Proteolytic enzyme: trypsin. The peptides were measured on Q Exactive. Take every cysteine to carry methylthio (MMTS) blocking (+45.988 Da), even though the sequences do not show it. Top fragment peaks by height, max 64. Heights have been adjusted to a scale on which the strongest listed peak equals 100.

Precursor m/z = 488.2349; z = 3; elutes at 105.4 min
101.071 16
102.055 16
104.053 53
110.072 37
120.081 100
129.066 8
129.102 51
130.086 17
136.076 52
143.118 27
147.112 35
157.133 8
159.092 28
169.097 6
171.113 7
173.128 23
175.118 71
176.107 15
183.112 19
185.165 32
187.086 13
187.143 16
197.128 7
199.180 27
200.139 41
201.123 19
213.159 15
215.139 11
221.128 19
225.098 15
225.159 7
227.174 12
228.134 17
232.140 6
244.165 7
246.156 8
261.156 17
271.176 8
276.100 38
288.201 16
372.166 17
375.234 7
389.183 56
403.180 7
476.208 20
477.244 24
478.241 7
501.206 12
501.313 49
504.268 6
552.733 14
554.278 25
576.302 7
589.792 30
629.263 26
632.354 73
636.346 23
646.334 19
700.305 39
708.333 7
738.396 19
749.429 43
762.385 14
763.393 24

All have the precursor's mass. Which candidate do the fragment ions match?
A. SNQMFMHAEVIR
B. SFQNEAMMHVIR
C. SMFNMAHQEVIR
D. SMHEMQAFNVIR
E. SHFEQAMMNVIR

E
b and y ion matches: 2 for A, 2 for B, 2 for C, 4 for D and 10 for E.

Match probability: 99%
Fragment matches:
175.12 y1
288.20 y2
501.31 y4
632.35 y5
763.39 y6
225.10 b2
372.17 b3
501.21 b4
629.26 b5
700.31 b6
271.18 y2-NH3
101.07 Q immonium
102.06 E immonium
104.05 M immonium
110.07 H immonium
120.08 F immonium